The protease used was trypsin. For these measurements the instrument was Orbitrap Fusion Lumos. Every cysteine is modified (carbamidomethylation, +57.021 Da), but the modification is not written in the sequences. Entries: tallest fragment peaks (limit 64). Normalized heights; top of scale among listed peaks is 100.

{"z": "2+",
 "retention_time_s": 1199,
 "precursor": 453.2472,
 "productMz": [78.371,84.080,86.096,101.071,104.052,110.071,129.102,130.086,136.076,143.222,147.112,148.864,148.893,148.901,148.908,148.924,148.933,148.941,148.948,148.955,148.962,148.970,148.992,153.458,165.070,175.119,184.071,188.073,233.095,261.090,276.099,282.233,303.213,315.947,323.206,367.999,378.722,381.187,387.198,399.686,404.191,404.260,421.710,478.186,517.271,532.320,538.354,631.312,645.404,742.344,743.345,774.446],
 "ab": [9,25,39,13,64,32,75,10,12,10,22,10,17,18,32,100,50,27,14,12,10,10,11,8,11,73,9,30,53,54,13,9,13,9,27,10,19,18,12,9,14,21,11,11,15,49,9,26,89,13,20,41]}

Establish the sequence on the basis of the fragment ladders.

Precursor at m/z 453.2472 and 2+, hence neutral mass 904.480 Da.

The y series is read from the C-terminus and starts from water plus a proton (19.018):
y1 175.119: +156.101 = R
y2 303.213: +128.094 = K
y3 404.260: +101.047 = T
y4 532.320: +128.060 = Q
y5 645.404: +113.084 = L/I
y6 774.446: +129.042 = E
From the final y ion to the whole peptide (MH+): 131.04 = M

The match is the peptide MELQTKR. Its calculated mass is 904.480 Da. These steps cannot tell L from I.

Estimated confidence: almost certain
Peak identities:
| m/z | ion |
|---|---|
| 84.080 | imm(K-NH3) |
| 86.096 | imm(L/I) |
| 101.071 | imm(Q) |
| 104.052 | imm(M) |
| 175.119 | y1 |
| 233.095 | a2 |
| 261.090 | b2 |
| 303.213 | y2 |
| 323.206 | y5++ |
| 378.722 | y6-H2O++ |
| 404.260 | y3 |
| 532.320 | y4 |
| 645.404 | y5 |
| 774.446 | y6 |